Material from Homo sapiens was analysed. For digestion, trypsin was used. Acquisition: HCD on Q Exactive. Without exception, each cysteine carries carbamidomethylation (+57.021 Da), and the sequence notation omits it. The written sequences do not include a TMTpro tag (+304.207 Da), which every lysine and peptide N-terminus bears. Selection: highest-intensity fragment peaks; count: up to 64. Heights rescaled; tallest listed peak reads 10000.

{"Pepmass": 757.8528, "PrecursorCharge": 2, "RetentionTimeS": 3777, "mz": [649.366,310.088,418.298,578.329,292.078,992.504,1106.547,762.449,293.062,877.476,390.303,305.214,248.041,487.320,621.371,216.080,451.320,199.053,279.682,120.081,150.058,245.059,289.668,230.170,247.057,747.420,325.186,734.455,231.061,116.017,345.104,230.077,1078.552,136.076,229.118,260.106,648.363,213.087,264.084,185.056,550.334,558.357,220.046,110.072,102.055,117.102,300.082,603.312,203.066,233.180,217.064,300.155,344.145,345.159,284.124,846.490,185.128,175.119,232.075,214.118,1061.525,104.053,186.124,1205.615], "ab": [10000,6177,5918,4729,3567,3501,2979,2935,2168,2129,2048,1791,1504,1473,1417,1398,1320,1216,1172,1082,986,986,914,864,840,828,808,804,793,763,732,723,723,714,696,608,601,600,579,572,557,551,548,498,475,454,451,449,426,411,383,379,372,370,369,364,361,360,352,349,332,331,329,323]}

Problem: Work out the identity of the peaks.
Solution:
y_1 +M: 150.058
y_2 +C: 310.088
b_1 +I: 418.298
b_2 +C: 578.329
b_3 +A: 649.366
b_4 +L: 762.449
b_5 +D: 877.476
b_6 +D: 992.504
b_7 +N: 1106.547
b_8 +V: 1205.615
y_2-H2O: 292.078
a_1: 390.303
a_2: 550.334
a_3: 621.371
a_4: 734.455
a_7: 1078.552
int AL: 185.128
int NV-CO: 186.124
int DD-CO: 203.066
int NV: 214.118
int LD: 229.118
int DN: 230.077
int DD: 231.061
int CA: 232.075
int VC: 260.106
int ALD: 300.155
int LDD: 344.145
int DDN: 345.104
int CAL: 345.159
M immonium: 104.053
cleaved tag: 305.214

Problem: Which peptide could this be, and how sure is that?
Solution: ICALDDNVCM, 0.99

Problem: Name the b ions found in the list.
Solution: b1, b2, b3, b4, b5, b6, b7 and b8.

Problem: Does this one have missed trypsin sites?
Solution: Count: 0.